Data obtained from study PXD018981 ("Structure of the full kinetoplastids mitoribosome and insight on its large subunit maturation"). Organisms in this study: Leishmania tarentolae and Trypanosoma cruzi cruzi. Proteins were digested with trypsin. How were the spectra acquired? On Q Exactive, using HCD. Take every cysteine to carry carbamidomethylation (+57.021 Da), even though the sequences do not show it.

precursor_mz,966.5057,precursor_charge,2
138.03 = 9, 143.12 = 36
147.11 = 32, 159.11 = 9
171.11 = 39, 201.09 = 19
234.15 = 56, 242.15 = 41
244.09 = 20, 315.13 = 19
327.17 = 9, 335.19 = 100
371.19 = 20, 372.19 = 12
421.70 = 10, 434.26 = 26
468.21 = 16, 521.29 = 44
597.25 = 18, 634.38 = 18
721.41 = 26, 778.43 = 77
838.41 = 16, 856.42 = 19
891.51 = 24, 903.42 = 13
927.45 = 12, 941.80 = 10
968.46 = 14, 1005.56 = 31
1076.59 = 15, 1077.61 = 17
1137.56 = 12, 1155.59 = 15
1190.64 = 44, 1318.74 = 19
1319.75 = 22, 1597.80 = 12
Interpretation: GLAENEKNANIGSLSVTSK
How sure: near certain
Modifications: none
Formula: C80H138N24O31
Precursor mass error: +0.4 ppm
Bond coverage: 16 of 18
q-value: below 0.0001
Source protein: Treble clef zinc finger domain-containing protein (LtaPh_1803400, A0A640KEX0)
Protein positions: 150-168
Organism: Leishmania tarentolae
Order not shown by the fragments: G1-L2, N5-E6
Fragment assignments:
m/z 143.12: a2
m/z 147.11: y1
m/z 171.11: b2
m/z 201.09: internal AE
m/z 234.15: y2
m/z 242.15: b3
m/z 244.09: internal EN
m/z 315.13: internal AEN
m/z 335.19: y3
m/z 371.19: b4
m/z 434.26: y4
m/z 468.21: b5-NH3
m/z 521.29: y5
m/z 597.25: b6-NH3
m/z 634.38: y6
m/z 721.41: y7
m/z 778.43: y8
m/z 838.41: b8-H2O
m/z 856.42: b8
m/z 891.51: y9
m/z 927.45: b9
m/z 1005.56: y10
m/z 1076.59: y11
m/z 1137.56: b11-NH3
m/z 1190.64: y12
m/z 1318.74: y13
m/z 1319.75: y13 isotope
m/z 1597.80: b16